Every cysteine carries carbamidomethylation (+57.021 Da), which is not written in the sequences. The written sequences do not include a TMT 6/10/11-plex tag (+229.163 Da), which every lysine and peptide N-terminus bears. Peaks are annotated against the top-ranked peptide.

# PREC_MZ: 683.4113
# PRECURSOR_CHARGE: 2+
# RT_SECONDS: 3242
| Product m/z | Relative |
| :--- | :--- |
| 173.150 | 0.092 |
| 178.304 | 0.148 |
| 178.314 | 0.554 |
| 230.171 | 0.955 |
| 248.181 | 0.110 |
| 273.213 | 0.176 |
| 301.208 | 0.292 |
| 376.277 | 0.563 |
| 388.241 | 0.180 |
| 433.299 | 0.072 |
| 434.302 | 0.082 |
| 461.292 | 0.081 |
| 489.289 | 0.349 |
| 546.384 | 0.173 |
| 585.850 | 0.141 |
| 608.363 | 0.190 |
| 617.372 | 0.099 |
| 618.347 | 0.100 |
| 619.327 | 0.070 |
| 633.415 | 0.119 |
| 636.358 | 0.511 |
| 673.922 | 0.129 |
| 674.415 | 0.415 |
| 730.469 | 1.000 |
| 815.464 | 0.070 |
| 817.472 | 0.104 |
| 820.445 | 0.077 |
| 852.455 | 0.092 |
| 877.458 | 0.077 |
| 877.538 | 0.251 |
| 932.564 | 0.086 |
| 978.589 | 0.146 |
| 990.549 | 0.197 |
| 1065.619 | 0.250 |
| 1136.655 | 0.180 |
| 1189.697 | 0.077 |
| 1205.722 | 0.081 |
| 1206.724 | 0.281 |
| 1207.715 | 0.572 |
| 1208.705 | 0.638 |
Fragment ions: 230.17 = tag ion, 273.21 = a1+, 301.21 = b1+, 376.28 = y1+, 388.24 = b2+, 461.29 = a3+, 489.29 = b3+, 546.38 = y3+, 608.36 = a4+, 618.35 = b4-H2O+, 633.42 = y4+, 636.36 = b4+, 730.47 = y5+, 820.45 = b6+, 877.46 = b7+, 877.54 = y6+, 978.59 = y7+, 990.55 = b8+, 1065.62 = y8+
Candidates:
1) ASTFPSGIK | 0.99
Modifications: only the fixed ones; Chemical formula: C57[13C]8H106N12[15N]2O17; Calculated monoisotopic mass: 1364.8069 Da; Matched intensity: 58%; Stretches of unproven order: none

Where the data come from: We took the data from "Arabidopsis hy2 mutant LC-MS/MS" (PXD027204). The biological source of the sample is Arabidopsis thaliana. Sample conditions: strain: Col-4; material: seedlings; genotype: wild type; medium: half-strength Murashige and Skoog, 1% sucrose, agar; fraction: 5. Digestion enzyme: trypsin. Instrument: Orbitrap Fusion Lumos, HCD.